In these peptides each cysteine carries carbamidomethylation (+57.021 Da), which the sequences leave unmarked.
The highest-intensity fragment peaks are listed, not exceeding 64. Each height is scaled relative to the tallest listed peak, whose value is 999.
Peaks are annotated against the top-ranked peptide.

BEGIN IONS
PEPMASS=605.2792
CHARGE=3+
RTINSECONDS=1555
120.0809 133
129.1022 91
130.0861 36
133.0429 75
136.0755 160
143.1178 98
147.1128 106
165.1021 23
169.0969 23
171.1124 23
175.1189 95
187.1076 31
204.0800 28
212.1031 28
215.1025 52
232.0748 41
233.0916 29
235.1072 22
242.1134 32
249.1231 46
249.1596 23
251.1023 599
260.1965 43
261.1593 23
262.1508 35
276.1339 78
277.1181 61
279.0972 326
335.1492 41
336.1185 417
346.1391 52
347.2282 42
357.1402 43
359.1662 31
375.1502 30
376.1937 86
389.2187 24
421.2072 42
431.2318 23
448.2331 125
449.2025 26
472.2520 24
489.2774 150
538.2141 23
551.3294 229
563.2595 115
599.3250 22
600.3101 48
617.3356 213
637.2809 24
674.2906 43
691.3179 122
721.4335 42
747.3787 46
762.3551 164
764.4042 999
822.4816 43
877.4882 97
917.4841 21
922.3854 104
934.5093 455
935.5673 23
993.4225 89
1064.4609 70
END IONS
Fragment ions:
175.12: y1 +R
335.15: y2 +C
448.23: y3 +L
563.26: y4 +D
691.32: y5 +Q
762.36: y6 +A
922.39: y7 +C
993.42: y8 +A
1064.46: y9 +A
215.10: b2 +VD
637.28: b6
674.29: y5-NH3
187.11: a2
133.04: imm(C(cam))
136.08: imm(Y)
Assignment: VDSTAYLAACAQDLCR, confident
Mods: only the fixed ones; Molecular formula: C74H120N22O27S2; Calculated mass: 1812.8135 Da; Bonds covered: 11 of 15; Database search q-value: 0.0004; Source protein: Mucin-5B (MUC5B, Q9HC84); Protein's organism: Homo sapiens; Measured neutral mass: 1812.816 Da; Stretches of unproven order: V1-D2, S3-Y6

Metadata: Sample organism: Homo sapiens. The proteins were cleaved with trypsin. The measurements were made on Q Exactive HF.